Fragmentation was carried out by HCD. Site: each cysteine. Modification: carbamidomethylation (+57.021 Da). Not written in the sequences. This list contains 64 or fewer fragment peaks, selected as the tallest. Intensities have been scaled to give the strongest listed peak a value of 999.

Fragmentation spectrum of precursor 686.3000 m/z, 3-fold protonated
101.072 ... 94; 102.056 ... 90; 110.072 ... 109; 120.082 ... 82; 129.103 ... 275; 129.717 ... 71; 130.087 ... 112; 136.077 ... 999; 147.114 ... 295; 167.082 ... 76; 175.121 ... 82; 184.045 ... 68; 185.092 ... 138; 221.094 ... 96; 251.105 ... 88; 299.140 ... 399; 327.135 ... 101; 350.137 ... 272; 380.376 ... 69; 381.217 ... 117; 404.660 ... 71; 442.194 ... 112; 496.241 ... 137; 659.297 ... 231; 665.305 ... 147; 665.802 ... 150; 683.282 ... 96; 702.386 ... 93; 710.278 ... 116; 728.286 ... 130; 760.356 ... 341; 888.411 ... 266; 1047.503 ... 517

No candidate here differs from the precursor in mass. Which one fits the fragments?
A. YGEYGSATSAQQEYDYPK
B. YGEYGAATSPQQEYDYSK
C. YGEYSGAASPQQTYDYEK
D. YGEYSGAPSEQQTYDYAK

Answer D: YGEYSGAPSEQQTYDYAK.

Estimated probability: 99%
Peak labels: 101.072 immonium Q; 102.056 immonium E; 129.103 y1-18; 130.087 y1-17; 136.077 immonium Y; 147.114 y1; 167.082 internal-PS-18; 185.092 internal-PS; 221.094 b2; 251.105 internal-YS; 350.137 b3; 381.217 y3; 442.194 internal-PSEQ; 496.241 y4; 659.297 y5; 665.305 y11^2; 665.802 y11^2+i; 710.278 b7-18; 728.286 b7; 760.356 y6; 888.411 y7